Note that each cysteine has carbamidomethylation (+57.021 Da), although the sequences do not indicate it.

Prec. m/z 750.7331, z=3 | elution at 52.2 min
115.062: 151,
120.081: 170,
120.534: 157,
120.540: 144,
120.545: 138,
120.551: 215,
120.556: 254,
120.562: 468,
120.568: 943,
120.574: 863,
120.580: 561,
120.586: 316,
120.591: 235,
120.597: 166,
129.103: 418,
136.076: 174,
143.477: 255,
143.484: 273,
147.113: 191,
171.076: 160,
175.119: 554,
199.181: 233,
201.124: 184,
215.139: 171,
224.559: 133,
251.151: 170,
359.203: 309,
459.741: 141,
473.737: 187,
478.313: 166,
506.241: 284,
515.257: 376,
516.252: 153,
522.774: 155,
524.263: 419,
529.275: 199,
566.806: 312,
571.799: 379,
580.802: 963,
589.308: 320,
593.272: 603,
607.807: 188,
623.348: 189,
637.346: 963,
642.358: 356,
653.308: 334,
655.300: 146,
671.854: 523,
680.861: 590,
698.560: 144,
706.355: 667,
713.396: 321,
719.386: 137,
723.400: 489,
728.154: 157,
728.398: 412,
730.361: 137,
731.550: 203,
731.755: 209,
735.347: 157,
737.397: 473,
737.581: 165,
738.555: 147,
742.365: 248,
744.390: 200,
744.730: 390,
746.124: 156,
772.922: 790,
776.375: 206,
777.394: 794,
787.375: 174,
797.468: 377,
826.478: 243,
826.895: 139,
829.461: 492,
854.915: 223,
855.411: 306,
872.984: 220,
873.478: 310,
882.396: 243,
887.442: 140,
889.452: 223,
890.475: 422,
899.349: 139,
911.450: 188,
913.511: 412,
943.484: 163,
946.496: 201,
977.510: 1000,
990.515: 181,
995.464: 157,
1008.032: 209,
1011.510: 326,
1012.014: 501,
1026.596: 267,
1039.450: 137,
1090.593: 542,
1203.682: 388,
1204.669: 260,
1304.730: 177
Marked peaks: 175.119 is y_1, 359.203 is y_3, 506.241 is y_4, 593.272 is y_5, 706.355 is y_6, 777.394 is y_7, 890.475 is y_8, 977.510 is y_9, 1090.593 is y_10, 1203.682 is y_11, 1304.730 is y_12, 943.484 is y_17^2, 1012.014 is y_18^2, 478.313 is b_4, 473.737 is b_8^2, 524.263 is b_9^2, 580.802 is b_10^2, 637.346 is b_11^2, 680.861 is b_12^2, 737.397 is b_13^2, 772.922 is b_14^2, 829.461 is b_15^2, 872.984 is b_16^2, 946.496 is b_17^2, 529.275 is y_5-64, 642.358 is y_6-64, 713.396 is y_7-64, 826.478 is y_8-64, 913.511 is y_9-64, 1026.596 is y_10-64, 515.257 is b_9-18^2, 571.799 is b_10-18^2, 671.854 is b_12-18^2, 728.398 is b_13-18^2, 744.730 is prec-18^3, 201.124 is internal LS, 215.139 is internal TL, 251.151 is internal HI, 873.478 is b_16^2+i
Best hit: KVHINGCHTLLSLALSM[Oxidation]PSR - secure
Modifications: oxidation on M17; Chemical formula: C96H164N30O28S2; Backbone bonds with an ion: 14 of 19; Protein match: Condensin complex subunit dpy-26 (dpy-26, G5EGE9); Position in protein: 1123-1142; Neutral mass: 2249.177 Da; Order not fixed by the main ion series: K1-V2, N5-H8, P18-S19

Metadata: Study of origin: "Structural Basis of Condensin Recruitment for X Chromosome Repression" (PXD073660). The sample originates from Caenorhabditis elegans. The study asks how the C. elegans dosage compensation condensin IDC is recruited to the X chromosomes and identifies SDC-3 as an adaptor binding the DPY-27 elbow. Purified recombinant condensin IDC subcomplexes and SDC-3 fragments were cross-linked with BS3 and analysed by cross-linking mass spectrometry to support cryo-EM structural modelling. Sample conditions: treatment: BS3 cross-linking; dose: 0.5 mM BS3; extract: in-gel trypsin digest of cross-linked bands. Protein digestion was performed with trypsin. The data come from Orbitrap Ascend.